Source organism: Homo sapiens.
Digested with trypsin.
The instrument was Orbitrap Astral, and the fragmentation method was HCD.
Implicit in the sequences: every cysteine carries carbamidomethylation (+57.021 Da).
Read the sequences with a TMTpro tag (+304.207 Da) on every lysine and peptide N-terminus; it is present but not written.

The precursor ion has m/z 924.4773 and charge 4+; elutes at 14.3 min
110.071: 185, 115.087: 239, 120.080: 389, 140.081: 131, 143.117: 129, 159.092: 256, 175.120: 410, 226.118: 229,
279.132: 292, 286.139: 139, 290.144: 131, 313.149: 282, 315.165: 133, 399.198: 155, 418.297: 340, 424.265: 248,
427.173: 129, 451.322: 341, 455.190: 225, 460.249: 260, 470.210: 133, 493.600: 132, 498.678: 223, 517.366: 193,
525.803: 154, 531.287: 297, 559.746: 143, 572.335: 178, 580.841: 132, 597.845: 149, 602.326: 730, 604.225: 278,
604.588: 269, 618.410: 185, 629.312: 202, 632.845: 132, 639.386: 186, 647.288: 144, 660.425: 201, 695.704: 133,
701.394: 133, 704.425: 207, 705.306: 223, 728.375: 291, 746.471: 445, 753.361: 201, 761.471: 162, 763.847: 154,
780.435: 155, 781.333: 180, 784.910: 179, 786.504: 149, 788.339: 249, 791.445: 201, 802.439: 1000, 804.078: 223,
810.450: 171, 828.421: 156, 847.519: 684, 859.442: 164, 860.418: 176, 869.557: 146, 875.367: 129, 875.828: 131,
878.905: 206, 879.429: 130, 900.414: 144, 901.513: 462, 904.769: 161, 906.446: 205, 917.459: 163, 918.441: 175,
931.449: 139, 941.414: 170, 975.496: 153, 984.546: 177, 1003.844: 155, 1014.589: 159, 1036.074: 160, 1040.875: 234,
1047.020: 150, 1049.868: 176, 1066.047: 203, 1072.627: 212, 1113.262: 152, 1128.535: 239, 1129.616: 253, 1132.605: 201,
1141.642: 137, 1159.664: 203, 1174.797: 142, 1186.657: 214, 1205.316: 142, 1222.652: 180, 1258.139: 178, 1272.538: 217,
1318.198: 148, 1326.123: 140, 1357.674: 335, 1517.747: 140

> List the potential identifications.
IVTQTPQSPSQNMFTINSETGDIVTVAAGLDR (99%)

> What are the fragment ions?
802.439 = y8, 602.326 = y6, 847.519 = b5, 901.513 = y9, 746.471 = b4, 175.120 = y1, 120.080 = imm. F, 418.297 = b1, 531.287 = y5, 313.149 = internal-PQS, 460.249 = y4, 1129.616 = y11, 1072.627 = b7, 1159.664 = b8, 517.366 = b2, 618.410 = b3, 1014.589 = y10, 1047.020 = y20-NH3^2, 286.139 = internal-GDI, 1141.642 = b8-H2O, 701.394 = y7, 315.165 = internal-INS, 290.144 = y2

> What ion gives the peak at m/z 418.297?
m/z 418.297 is assigned as b1, that is, the first residue (I), charge 1+.

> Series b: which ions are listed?
b1, b2, b3, b4, b5, b7 and b8.

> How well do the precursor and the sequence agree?
From the calculated m/z, 924.4784, an error of -1.2 ppm follows.

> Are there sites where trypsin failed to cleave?
No missed cleavages.